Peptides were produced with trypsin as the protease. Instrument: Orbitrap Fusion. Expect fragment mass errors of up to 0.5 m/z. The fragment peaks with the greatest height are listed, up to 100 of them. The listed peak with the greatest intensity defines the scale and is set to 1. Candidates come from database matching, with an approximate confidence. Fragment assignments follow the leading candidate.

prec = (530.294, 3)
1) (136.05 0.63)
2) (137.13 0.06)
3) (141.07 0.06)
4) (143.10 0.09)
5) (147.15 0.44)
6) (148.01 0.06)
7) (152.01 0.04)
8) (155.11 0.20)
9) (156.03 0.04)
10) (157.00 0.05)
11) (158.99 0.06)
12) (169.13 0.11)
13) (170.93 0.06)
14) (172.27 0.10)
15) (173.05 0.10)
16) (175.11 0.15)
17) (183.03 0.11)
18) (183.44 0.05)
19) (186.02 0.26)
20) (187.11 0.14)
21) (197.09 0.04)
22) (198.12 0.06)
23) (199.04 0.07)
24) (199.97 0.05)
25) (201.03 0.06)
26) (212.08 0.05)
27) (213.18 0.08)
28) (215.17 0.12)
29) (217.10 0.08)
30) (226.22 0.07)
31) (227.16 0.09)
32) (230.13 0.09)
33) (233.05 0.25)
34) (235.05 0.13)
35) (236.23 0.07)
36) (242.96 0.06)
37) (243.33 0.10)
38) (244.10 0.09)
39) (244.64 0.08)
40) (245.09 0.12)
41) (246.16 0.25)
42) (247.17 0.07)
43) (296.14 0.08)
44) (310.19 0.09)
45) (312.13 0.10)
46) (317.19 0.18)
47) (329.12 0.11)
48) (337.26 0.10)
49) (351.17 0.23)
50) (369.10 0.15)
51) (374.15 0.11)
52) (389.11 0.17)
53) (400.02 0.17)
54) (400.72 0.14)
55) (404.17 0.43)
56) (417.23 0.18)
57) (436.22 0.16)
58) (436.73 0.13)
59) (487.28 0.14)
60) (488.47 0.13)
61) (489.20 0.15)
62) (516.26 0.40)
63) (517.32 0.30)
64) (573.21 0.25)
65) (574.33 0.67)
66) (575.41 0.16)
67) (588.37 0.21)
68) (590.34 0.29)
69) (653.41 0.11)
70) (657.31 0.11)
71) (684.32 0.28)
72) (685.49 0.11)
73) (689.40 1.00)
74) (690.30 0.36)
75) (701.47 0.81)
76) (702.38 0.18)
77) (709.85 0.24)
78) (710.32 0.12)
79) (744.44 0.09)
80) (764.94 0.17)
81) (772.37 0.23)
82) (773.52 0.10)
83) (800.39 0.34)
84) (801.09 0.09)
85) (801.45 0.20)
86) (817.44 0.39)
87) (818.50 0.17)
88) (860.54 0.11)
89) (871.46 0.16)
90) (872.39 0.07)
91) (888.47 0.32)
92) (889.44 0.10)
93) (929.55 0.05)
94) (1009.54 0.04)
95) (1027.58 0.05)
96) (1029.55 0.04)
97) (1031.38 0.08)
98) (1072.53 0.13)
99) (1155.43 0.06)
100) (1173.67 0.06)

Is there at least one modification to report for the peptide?
Yes. Modification list: an acetaldehyde adduct on the N-terminus.

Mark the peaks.
689.40 y7 | 701.47 b6 | 574.33 y6 | 136.05 imm. Y | 147.15 y1 | 404.17 y4 | 516.26 b4 | 817.44 y8 | 690.30 y7 13C | 800.39 y8-17 | 888.47 y9 | 517.32 y5 | 684.32 b6-17 | 246.16 y2 | 772.37 b7 | 351.17 b6^2+ | 155.11 b1 | 317.19 y3 | 417.23 b3 | 702.38 b6 13C | 818.50 y8 13C | 575.41 y6 13C | 871.46 y9-17 | 1072.53 b10 | 685.49 b6-17 13C | 889.44 y9 13C | 773.52 b7 13C | 872.39 y9-17 13C | 226.22 a2 | 158.99 y3^2+

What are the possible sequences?
[Delta:H(2)C(2)]-KVYVGQAQDGISAVK, strong